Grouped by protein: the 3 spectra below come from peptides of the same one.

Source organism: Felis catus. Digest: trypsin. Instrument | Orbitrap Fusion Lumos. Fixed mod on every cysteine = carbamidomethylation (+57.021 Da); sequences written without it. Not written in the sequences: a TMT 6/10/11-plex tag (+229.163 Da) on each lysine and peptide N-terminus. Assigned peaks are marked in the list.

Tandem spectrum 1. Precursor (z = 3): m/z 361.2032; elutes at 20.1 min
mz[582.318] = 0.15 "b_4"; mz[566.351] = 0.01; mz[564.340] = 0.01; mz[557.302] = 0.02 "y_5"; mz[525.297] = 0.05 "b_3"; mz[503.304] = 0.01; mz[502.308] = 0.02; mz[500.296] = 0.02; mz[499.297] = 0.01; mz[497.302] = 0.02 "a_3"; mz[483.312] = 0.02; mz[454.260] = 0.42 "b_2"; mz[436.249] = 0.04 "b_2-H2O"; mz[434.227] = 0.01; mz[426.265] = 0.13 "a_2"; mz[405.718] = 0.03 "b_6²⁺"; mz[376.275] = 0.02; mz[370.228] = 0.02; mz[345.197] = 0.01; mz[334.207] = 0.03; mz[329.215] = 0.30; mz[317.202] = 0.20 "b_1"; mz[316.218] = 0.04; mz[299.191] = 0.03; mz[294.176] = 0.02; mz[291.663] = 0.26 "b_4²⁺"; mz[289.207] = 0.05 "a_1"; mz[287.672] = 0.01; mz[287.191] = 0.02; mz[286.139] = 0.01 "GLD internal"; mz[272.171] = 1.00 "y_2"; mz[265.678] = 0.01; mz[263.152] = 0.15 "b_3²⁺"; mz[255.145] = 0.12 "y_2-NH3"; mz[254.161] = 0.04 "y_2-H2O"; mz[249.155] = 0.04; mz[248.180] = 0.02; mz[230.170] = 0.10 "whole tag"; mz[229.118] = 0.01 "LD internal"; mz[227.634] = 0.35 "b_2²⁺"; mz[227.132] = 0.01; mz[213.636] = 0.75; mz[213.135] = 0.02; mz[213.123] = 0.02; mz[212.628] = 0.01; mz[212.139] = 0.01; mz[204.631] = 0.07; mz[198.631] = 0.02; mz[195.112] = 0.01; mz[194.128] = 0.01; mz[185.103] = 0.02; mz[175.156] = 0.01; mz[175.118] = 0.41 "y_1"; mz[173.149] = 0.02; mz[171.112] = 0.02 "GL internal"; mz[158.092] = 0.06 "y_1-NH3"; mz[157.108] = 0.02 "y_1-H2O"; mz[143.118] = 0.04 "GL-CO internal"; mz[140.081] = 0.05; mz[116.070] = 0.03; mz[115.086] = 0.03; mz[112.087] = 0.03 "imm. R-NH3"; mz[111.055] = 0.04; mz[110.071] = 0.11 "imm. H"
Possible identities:
- SHAGLDPR, probability 0.99

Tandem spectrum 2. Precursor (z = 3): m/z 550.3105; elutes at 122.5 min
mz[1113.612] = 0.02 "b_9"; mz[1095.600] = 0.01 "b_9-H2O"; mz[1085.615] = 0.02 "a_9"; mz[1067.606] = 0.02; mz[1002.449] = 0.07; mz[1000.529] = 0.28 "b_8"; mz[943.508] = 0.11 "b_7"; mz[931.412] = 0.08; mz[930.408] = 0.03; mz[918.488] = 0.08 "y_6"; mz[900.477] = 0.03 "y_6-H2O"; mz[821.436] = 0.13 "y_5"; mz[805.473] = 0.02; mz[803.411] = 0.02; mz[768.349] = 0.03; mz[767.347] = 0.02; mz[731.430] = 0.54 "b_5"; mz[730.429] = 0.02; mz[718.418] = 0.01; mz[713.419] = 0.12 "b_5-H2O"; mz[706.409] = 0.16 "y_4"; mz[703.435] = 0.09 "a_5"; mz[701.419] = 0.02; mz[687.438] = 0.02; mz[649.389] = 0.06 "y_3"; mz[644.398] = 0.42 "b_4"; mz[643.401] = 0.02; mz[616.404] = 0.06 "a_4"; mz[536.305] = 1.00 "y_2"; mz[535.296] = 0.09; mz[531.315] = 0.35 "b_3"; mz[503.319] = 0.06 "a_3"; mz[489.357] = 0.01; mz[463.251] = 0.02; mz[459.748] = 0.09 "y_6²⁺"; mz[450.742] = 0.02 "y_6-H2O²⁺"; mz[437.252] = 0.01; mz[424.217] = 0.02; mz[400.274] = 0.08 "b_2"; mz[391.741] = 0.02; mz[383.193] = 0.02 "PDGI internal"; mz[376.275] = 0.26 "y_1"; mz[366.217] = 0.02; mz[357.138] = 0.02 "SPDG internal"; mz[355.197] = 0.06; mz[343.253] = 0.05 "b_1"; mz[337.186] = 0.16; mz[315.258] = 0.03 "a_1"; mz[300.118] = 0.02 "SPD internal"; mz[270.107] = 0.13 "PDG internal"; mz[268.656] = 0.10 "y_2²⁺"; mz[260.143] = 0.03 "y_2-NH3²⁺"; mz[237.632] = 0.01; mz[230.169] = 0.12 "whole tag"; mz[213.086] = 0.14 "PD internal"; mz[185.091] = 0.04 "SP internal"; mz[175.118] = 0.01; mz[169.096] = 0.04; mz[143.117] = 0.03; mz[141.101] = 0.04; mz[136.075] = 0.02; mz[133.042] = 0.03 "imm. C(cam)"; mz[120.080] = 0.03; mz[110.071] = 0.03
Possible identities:
- LGMLSPDGICK, probability 0.99

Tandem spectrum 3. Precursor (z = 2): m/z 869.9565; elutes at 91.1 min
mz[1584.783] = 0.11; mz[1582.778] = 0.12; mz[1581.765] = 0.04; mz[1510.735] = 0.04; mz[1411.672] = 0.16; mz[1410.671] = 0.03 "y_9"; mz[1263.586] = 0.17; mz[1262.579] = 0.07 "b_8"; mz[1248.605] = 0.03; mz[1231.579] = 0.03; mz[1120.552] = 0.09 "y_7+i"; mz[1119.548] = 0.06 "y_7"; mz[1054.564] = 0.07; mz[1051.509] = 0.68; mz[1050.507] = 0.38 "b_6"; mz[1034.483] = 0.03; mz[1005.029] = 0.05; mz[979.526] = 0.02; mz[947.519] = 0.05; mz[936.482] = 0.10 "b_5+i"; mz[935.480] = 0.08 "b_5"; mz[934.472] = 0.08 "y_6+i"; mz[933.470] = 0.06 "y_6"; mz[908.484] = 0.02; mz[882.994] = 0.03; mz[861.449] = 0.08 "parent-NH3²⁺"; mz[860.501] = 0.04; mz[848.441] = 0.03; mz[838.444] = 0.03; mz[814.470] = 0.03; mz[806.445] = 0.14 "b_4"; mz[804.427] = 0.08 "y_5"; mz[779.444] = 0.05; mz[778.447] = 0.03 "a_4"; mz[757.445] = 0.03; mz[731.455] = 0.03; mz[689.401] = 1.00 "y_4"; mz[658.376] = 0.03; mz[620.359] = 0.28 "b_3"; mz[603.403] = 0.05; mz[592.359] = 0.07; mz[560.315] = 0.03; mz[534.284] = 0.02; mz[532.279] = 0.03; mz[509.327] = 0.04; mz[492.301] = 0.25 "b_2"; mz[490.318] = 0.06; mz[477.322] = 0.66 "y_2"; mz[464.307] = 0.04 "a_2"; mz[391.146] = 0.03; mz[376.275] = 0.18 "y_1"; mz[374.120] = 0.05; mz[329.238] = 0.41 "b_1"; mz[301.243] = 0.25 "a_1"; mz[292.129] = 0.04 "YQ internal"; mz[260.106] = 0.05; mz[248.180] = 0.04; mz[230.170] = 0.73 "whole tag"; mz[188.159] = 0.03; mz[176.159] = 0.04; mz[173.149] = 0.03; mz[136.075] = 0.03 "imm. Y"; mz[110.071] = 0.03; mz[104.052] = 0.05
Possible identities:
- VYQWEDPDTK, probability 0.99

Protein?
Fatty acid synthase (FASN, A0ABI7YDG3).